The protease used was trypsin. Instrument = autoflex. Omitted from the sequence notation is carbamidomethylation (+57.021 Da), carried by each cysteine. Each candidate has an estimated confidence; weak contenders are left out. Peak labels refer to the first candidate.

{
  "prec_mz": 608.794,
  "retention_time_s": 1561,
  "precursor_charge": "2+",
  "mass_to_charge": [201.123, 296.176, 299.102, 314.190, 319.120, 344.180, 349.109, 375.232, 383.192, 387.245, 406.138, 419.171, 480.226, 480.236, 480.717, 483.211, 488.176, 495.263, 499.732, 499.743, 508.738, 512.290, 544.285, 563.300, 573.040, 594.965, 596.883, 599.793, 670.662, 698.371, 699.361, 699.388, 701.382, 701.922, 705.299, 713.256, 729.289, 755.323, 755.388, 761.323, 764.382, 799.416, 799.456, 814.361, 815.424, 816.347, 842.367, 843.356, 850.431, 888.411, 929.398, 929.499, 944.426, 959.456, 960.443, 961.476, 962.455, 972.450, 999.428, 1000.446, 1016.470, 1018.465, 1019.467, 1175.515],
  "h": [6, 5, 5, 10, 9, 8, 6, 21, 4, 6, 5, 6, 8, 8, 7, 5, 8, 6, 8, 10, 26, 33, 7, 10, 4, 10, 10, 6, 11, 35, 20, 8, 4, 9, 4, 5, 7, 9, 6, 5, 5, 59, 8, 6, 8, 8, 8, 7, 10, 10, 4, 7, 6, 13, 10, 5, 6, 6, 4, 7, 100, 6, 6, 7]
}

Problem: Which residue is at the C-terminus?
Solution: It is arginine (R).

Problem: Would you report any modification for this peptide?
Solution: None to report.

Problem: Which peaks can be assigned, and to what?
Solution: 375.232 is y3 +SLR; 512.290 is y4 +H; 698.371 is y5 +W; 799.416 is y6 +T; 959.456 is y7 +C; 480.226 is y7++; 1016.470 is y8 +G; 508.738 is y8++; 201.123 is b2 +SL; 705.299 is b6; 842.367 is b7 +H; 929.398 is b8 +S; 495.263 is y4-NH3; 999.428 is y8-NH3; 499.732 is y8-H2O++; 814.361 is a7; 599.793 is prec-H2O++

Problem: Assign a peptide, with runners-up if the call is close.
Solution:
* SLGCTWHSLR (confidence 0.99)